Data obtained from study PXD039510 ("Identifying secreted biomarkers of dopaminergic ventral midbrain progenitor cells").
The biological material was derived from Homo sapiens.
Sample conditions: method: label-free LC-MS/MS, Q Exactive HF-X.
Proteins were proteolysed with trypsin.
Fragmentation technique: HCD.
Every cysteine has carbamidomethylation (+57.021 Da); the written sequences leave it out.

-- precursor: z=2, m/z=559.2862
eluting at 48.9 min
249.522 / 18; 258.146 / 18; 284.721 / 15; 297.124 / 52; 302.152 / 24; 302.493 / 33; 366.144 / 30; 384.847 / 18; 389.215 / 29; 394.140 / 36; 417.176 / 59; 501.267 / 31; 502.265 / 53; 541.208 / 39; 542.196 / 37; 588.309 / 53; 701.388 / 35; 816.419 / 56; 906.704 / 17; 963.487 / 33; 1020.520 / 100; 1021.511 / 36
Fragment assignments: y2-NH3 at 258.146; b3 at 302.152; y3 at 389.215; b4 at 417.176; y5 at 588.309; y6 at 701.388; y7 at 816.419; y8 at 963.487; y9 at 1020.520
Interpretation: PGFDLAQNQK
Match confidence: 90%
Modifications: none
Chemical formula: C49H76N14O16
Calculated monoisotopic mass: 1116.5564 Da
Measured neutral mass: 1116.558 Da
Order taken from the database: A6-Q7, N8-K10